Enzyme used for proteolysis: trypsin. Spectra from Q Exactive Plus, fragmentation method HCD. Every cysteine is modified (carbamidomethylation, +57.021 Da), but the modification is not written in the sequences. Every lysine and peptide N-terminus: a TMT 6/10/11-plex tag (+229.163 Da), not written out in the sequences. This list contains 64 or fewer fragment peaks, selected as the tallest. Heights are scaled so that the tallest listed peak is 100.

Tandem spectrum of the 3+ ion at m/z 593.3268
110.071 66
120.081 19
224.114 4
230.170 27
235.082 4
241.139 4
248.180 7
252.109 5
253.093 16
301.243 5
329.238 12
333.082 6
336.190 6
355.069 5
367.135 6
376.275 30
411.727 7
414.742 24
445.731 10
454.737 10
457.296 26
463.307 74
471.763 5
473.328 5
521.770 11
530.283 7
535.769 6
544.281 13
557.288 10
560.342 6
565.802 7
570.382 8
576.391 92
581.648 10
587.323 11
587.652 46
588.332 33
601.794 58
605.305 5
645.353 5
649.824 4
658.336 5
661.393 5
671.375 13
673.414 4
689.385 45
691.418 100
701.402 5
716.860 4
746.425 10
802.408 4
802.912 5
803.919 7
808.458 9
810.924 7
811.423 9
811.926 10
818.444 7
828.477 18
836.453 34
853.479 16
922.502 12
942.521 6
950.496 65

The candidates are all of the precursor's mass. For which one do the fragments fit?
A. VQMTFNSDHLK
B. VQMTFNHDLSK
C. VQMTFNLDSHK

B. Match counts for b and y ions: 11 for A, 17 for B and 11 for C.

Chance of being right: 0.99
Ion assignments: y4 at 691.418; y3 at 576.391; y2 at 463.307; imm. H at 110.071; b6 at 950.496; b8(2+) at 601.794; precursor-NH3(3+) at 587.652; b4 at 689.385; b5 at 836.453; b3 at 588.332; y1 at 376.275; intact tag at 230.170; b2 at 457.296; y5(2+) at 414.742; imm. F at 120.081; y5 at 828.477; internal HD at 253.093; b7(2+) at 544.281; b4-H2O at 671.375; b1 at 329.238; a6 at 922.502; precursor-H2O(3+) at 587.323; a5 at 808.458; b5-H2O at 818.444; y6 at 942.521; internal NHD at 367.135; a3 at 560.342; b7-NH3(2+) at 535.769; b9(2+) at 658.336; a1 at 301.243; a4 at 661.393; internal NH at 252.109; y6(2+) at 471.763; y10-NH3(2+) at 716.860; y4-H2O at 673.414; internal NH-CO at 224.114; b9-NH3(2+) at 649.824